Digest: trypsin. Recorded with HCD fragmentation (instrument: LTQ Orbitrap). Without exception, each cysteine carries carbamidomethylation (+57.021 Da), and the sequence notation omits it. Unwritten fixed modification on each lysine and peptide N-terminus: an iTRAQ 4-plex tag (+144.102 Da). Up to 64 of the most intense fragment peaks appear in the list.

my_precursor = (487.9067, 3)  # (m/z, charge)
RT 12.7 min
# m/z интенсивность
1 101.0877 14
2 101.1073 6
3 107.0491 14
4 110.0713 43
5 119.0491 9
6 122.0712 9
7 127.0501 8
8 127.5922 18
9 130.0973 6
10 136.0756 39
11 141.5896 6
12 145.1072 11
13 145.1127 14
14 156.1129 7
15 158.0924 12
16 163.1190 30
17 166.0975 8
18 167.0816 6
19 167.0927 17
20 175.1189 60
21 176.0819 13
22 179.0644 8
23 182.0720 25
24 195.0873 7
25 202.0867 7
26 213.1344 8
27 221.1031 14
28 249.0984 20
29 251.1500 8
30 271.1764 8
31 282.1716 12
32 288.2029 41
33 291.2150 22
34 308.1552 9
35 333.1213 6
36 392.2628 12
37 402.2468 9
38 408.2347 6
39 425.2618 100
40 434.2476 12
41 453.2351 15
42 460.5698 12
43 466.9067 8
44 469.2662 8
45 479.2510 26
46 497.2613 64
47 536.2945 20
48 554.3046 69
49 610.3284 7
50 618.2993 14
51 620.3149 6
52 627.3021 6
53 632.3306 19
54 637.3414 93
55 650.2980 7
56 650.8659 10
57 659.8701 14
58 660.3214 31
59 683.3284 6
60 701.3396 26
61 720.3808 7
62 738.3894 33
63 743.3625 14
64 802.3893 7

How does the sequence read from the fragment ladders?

Neutral precursor mass: 1460.698 Da, from m/z 487.9067 at charge 3+.

y series, C-terminal residue first, counted from water plus a proton (19.018):
y1 175.1189: +156.1011 = R
y2 288.2029: +113.0840 = L/I
y3 425.2618: +137.0589 = H
y4 554.3046: +129.0428 = E
y5 701.3396: +147.0350 = M(+15.99)
y6 802.3893: +101.0497 = T
From the last y ion to the intact peptide (MH+): 659.32 = a gap, left open

The b-ion series, read from the N-terminus, with a start of 1.007 (one proton):
b1 282.1716: +281.1643 = H with the terminal +144.10
b3 497.2613: +215.0897 = a mass that would fit N + T, or Q + S
b4 660.3214: +163.0601 = Y

Putting the steps together: H(215.0897 Da)YTM[Oxidation]EHLR. This is not a full sequence. L stands for leucine or isoleucine, which have the same mass.

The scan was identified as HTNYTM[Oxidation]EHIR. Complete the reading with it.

TN accounts for the 215.0897 gap (calc. 215.091).
Whole peptide: calculated 1460.695 Da, measured 1460.698.

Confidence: 99%
Labelled peaks: imm. H (110.0713), imm. Y (136.0756), b1^2 (141.5896), y1-17 (158.0924), y1 (175.1189), y3^2 (213.1344), internal HI (251.1500), y2-17 (271.1764), b1 (282.1716), y2 (288.2029), y3-17 (408.2347), y3 (425.2618), a3 (469.2662), b3-18 (479.2510), b3 (497.2613), y4-18 (536.2945), y4 (554.3046), a4 (632.3306), y5-64 (637.3414), b4 (660.3214), y5-18 (683.3284), y5 (701.3396), y6-64 (738.3894), b5-18 (743.3625), y6 (802.3893)